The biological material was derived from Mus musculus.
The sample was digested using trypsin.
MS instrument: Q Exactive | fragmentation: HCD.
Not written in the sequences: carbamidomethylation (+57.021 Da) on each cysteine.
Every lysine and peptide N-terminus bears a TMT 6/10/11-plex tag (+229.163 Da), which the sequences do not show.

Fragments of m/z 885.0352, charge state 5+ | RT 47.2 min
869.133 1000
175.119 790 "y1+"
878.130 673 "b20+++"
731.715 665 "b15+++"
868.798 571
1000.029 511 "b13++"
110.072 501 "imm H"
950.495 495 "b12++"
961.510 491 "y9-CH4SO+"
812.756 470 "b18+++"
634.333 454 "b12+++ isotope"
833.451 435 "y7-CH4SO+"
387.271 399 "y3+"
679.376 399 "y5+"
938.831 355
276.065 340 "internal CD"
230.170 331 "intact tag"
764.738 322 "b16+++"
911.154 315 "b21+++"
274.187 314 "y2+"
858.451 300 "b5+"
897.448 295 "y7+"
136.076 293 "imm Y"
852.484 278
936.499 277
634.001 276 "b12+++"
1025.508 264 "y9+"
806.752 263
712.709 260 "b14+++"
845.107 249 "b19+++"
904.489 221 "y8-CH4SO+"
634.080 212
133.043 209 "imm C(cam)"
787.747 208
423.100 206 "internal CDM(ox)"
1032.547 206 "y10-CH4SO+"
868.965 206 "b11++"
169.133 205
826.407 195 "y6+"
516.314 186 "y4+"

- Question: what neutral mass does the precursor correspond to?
  The expression (m/z − 1.00728) × 5 evaluates to 4420.140 Da.

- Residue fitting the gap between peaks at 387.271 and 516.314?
  A residue mass of 129.043, that of glutamate (E), matches the observed gap of 129.043.

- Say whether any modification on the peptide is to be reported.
  Yes, report oxidation on M26 and oxidation on M31.

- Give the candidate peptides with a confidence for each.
  IRDEDKESTFGYVHGVSGPVVTACDM(ox)AGAAM(ox)YELVR 99%

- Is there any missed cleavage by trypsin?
  2: after R2 and K6.

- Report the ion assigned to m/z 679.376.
  m/z 679.376 corresponds to y5+, i.e. the last 5 residues (YELVR), charge 1+.